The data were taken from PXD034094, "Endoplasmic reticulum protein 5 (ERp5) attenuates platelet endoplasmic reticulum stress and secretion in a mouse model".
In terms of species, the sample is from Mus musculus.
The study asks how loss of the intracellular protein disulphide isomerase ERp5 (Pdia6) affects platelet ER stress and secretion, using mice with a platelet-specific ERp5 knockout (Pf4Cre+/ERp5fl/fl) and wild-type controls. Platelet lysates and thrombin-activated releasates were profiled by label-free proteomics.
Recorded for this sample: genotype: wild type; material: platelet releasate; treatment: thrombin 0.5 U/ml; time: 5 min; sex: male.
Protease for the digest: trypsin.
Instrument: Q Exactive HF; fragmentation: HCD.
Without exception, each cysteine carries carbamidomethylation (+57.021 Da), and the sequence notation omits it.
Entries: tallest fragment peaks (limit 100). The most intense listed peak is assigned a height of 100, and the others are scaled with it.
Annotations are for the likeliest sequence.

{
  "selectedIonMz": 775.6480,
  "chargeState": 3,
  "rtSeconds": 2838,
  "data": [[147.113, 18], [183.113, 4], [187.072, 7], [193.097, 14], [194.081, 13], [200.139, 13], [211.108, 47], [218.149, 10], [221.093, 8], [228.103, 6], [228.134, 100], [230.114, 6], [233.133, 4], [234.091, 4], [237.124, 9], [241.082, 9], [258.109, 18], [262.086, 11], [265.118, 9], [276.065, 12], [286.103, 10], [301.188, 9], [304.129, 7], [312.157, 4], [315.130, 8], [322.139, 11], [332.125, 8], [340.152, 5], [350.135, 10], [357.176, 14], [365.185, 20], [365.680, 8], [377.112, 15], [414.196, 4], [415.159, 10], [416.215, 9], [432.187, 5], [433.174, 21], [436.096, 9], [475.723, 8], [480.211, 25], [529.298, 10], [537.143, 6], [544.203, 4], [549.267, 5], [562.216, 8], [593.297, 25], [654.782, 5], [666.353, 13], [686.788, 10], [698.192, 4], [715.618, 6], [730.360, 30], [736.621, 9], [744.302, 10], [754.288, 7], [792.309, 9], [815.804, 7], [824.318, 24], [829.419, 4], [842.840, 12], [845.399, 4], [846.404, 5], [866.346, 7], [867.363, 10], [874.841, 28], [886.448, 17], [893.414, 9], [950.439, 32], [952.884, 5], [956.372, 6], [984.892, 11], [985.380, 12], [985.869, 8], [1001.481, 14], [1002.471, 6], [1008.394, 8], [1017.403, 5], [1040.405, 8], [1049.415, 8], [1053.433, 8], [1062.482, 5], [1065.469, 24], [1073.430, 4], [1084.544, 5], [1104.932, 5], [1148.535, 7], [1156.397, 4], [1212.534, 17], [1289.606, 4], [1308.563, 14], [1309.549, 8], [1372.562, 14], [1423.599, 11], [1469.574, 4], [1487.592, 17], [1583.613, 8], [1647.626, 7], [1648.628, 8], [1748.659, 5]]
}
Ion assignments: {"147.113": "y1", "218.149": "y2", "365.185": "y3", "480.211": "y4", "593.297": "y5", "730.360": "y6", "365.680": "y6²⁺", "893.414": "y7", "950.439": "y8", "475.723": "y8²⁺", "1065.469": "y9", "1212.534": "y10", "1372.562": "y11", "686.788": "y11²⁺", "1487.592": "y12", "744.302": "y12²⁺", "1647.626": "y13", "824.318": "y13²⁺", "1748.659": "y14", "874.841": "y14²⁺", "956.372": "y15²⁺", "984.892": "y16²⁺", "1049.415": "y17²⁺", "228.134": "b2", "357.176": "b3", "414.196": "b4", "301.188": "y3-CH4SO", "416.215": "y4-CH4SO", "529.298": "y5-CH4SO", "666.353": "y6-CH4SO", "829.419": "y7-CH4SO", "1148.535": "y10-CH4SO", "1308.563": "y11-CH4SO", "654.782": "y11-CH4SO²⁺", "1423.599": "y12-CH4SO", "1469.574": "y12-H2O", "815.804": "y13-NH3²⁺", "842.840": "y14-CH4SO²⁺", "952.884": "y16-CH4SO²⁺", "1017.403": "y17-CH4SO²⁺", "1040.405": "y17-H2O²⁺", "1104.932": "y18-NH3²⁺", "211.108": "b2-NH3", "340.152": "b3-NH3", "200.139": "a2", "187.072": "EG internal", "193.097": "GY-CO internal", "221.093": "GY internal", "230.114": "QE-CO internal", "234.091": "TC-CO internal", "237.124": "YT-CO internal", "258.109": "QE internal", "262.086": "TC internal", "265.118": "YT internal", "276.065": "CD internal", "304.129": "GYT-H2O internal", "315.130": "QEG internal", "322.139": "GYT internal", "332.125": "EGY-H2O internal", "350.135": "EGY internal", "377.112": "TCD internal", "436.096": "CDC internal", "537.143": "TCDC internal", "1648.628": "y13+i"}
Best hit: VQEGYTCDCFDGYHLDM(ox)AK
Confidence: firm
Modifications: oxidation on M17
Calculated monoisotopic mass: 2323.9184 Da
Cleavages seen: 17 of 18
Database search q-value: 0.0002
Protein: Latent-transforming growth factor beta-binding protein 1 (Ltbp1, Q8CG19)
Organism: Mus musculus
Neutral mass: 2323.922 Da
Order not fixed by the main ion series: V1-Q2